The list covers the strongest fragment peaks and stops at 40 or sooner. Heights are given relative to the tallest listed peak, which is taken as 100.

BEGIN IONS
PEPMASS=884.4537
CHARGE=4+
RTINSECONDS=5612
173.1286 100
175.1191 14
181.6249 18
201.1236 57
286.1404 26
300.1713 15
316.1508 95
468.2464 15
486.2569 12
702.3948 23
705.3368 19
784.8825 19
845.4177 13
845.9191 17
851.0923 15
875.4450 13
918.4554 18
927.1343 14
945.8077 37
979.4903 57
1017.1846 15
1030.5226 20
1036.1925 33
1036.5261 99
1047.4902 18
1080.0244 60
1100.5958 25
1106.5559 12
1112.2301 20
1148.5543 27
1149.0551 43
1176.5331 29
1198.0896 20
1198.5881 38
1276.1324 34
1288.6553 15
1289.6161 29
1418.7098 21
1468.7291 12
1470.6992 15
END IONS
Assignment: TVDLGLTGNLGVVHPSLGDSANKLEENVYYFGR - 99%
Mods: none
Mass error: +1.9 ppm
Intensity explained: 82%
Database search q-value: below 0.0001
Source protein: Complex I assembly factor ACAD9, mitochondrial (Acad9, A0A061IML4)
Species: Cricetulus griseus
Neutral mass: 3533.786 Da
Fragment assignments:
173.1286 a2
175.1191 y1
201.1236 b2
286.1404 int(DLG)
316.1508 b3
468.2464 b5-H2O
486.2569 b5
705.3368 y5
845.4177 y14++
845.9191 y14++ M+1
851.0923 y23+++
918.4554 y7
945.8077 y26+++
979.4903 y27+++
1017.1846 y28+++
1036.1925 y29+++
1036.5261 y29+++ M+1
1047.4902 y8
1080.0244 y19++
1112.2301 y31+++
1148.5543 y20++
1149.0551 y20++ M+1
1176.5331 y9
1198.0896 y21++
1198.5881 y21++ M+1
1276.1324 y23++
1289.6161 y10
1468.7291 y27++

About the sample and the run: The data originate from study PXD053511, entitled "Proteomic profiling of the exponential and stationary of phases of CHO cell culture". The sample under study is from Cricetulus griseus. Conditions of this sample: strain: CHO-K1GS (non-antibody producing); material: cell pellet; medium: CD FortiCHO with 4 mM L-glutamine; treatment: cycloheximide before harvest; dose: 100 µg/ml for 5 min; time: 96 h (exponential phase). Peptides were produced with trypsin as the protease. The spectra come from Orbitrap Eclipse, and fragmentation was by HCD.